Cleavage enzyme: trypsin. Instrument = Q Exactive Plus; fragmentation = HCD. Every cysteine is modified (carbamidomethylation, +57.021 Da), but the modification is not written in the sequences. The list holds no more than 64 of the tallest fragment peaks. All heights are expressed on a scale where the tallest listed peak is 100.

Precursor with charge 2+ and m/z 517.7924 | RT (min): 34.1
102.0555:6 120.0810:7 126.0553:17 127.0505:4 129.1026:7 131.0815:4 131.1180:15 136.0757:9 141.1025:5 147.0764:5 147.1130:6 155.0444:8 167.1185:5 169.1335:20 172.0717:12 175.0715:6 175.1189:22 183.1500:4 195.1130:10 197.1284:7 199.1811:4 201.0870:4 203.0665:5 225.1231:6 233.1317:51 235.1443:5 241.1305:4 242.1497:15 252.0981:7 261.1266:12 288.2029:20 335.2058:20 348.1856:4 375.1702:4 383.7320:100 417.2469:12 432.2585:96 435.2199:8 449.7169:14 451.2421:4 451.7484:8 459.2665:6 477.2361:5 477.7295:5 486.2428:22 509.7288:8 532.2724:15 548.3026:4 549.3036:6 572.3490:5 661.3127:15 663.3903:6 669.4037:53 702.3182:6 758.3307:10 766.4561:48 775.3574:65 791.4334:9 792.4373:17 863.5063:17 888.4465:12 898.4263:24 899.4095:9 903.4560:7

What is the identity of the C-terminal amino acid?
It is arginine (R).

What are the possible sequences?
1) GNPPPIVNAR, probability 99%

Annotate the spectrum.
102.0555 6 unknown
120.0810 7 unknown
126.0553 17 unknown
127.0505 4 unknown
129.1026 7 unknown
131.0815 4 unknown
131.1180 15 unknown
136.0757 9 unknown
141.1025 5 unknown
147.0764 5 unknown
147.1130 6 unknown
155.0444 8 b2-NH3
167.1185 5 internal-PP-CO
169.1335 20 unknown
172.0717 12 b2
175.0715 6 unknown
175.1189 22 y1
183.1500 4 unknown
195.1130 10 internal-PP
197.1284 7 unknown
199.1811 4 unknown
201.0870 4 unknown
203.0665 5 unknown
225.1231 6 unknown
233.1317 51 unknown
235.1443 5 unknown
241.1305 4 a3
242.1497 15 unknown
252.0981 7 b3-NH3
261.1266 12 unknown
288.2029 20 unknown
335.2058 20 y6(2+)
348.1856 4 unknown
375.1702 4 unknown
383.7320 100 y7(2+)
417.2469 12 unknown
432.2585 96 y8(2+)
435.2199 8 unknown
449.7169 14 unknown
451.2421 4 unknown
451.7484 8 unknown
459.2665 6 y4
477.2361 5 unknown
477.7295 5 unknown
486.2428 22 unknown
509.7288 8 unknown
532.2724 15 unknown
548.3026 4 unknown
549.3036 6 unknown
572.3490 5 y5
661.3127 15 unknown
663.3903 6 unknown
669.4037 53 y6
702.3182 6 unknown
758.3307 10 unknown
766.4561 48 y7
775.3574 65 unknown
791.4334 9 unknown
792.4373 17 unknown
863.5063 17 y8
888.4465 12 unknown
898.4263 24 unknown
899.4095 9 unknown
903.4560 7 unknown

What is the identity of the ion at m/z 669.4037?
Ion: y6. m/z: 669.4037. Corresponds to the last 6 residues (PIVNAR), charge 1+.

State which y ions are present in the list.
y1, y4, y5, y6, y7 and y8.

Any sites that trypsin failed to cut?
Missed cleavages: none.

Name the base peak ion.
The ion observed at m/z 383.7320 is y7(2+). It represents the last 7 residues (PPIVNAR), charge 2+.